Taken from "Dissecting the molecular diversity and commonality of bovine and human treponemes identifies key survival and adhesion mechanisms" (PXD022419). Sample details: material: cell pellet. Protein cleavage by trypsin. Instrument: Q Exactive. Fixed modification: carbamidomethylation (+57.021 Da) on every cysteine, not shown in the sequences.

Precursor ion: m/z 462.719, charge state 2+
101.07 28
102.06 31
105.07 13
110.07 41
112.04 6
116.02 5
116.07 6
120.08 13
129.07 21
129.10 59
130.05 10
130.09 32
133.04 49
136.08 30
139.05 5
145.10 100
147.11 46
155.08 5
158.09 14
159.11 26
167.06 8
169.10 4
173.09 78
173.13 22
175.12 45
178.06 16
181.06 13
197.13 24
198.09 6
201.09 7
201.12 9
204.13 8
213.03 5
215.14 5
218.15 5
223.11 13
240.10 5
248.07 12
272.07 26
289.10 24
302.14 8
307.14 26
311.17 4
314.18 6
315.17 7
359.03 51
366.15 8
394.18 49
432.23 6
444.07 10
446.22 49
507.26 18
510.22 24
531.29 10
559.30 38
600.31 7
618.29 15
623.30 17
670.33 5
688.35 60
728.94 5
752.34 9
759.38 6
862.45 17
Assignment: TAEIGM(+15.99)MR, 0.50; TAEIGMM(+15.99)R, 0.50
Same sequence; the site is what is uncertain.
From protein: ABC3 transporter permease C-terminal domain-containing protein (HMPREF9195_02080, A0AA87NKJ6)
Observed mass: 923.423 Da
Peak identities for the first candidate:
- E immonium, 102.06
- a2, 145.10
- b2-H2O, 155.08
- y1-NH3, 158.09
- b2, 173.09
- y1, 175.12
- b3, 302.14
- y4-CH4SO, 446.22
- y4, 510.22
- y5-CH4SO, 559.30
- y5, 623.30
- y6-CH4SO, 688.35
- y6, 752.34
- y7-CH4SO, 759.38